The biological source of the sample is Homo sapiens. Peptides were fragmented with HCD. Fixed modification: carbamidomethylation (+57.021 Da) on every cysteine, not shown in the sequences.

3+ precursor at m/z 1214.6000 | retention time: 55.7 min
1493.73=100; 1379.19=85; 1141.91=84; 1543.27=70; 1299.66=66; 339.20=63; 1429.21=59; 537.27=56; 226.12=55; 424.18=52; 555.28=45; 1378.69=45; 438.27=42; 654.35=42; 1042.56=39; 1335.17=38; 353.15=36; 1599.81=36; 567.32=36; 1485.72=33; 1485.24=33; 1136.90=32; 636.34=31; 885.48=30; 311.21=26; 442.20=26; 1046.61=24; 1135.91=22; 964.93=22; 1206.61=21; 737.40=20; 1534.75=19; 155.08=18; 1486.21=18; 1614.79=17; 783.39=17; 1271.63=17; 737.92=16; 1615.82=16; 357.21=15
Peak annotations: b5 (442.20) | b6 (555.28) | b7 (654.35) | b8 (783.39) | y29-H2O 2+ (1485.72) | y29-NH3 2+ (1486.21) | b4-H2O (353.15) | b5-H2O (424.18) | b6-H2O (537.27) | b7-H2O (636.34) | internal-PGA (226.12) | internal-PGAL (339.20) | internal-PGALV (438.27) | internal-PGALVE (567.32)
Sequences that fit:
  ESPGALVETSAGEEAQGQEGPAAAQLDVLRLRSSSM, probability 60%
  anything else, probability 40%
Neutral mass: 3640.778 Da